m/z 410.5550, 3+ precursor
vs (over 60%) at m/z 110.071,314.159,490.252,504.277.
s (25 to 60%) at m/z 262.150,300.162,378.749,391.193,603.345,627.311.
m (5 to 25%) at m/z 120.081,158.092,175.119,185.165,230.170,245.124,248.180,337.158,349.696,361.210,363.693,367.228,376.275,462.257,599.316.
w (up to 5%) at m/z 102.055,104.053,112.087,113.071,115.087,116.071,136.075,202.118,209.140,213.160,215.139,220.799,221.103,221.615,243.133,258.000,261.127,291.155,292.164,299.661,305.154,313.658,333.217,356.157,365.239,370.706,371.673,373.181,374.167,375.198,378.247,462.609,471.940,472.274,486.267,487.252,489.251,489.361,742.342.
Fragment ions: imm(E) at 102.055 | imm(M) at 104.053 | imm(H) at 110.071 | imm(R-NH3) at 112.087 | y1-NH3+ at 158.092 | y1+ at 175.119 | VL-CO internal at 185.165 | VL internal at 213.160 | LE-CO internal at 215.139 | tag ion at 230.170 | LE internal at 243.133 | y2-NH3+ at 245.124 | y2+ at 262.150 | b3-H2O++ at 305.154 | b3++ at 314.159 | a1+ at 333.217 | b1+ at 361.210 | b4++ at 363.693 | y6++ at 370.706 | y3-H2O+ at 373.181 | y3-NH3+ at 374.167 | y3+ at 391.193 | a2+ at 462.257 | y4-H2O+ at 486.267 | y4-NH3+ at 487.252 | b2+ at 490.252 | y4+ at 504.277 | a3+ at 599.316 | y5+ at 603.345 | b3+ at 627.311
Hits:
1. [TMT6plex]-MEHVLESR, secure, 99%
Molecular formula: C49[13C]4H89N14[15N]O16S
Calculated mass: 1228.6437 Da
Intensity explained: 75%
Bonds covered: 7 of 7
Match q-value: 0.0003
Order not shown by the fragments: none

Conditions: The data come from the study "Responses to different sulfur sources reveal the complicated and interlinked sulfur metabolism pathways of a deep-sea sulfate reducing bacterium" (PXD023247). The sample comes from Oceanidesulfovibrio marinus. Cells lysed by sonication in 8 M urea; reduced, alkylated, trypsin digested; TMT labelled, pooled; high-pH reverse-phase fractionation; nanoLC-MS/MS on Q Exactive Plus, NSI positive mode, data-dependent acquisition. Recorded for this sample: run type: fraction series; strain: CS1; material: cells. The enzyme used for digestion was trypsin. The instrument was Q Exactive Plus, and the fragmentation method was HCD.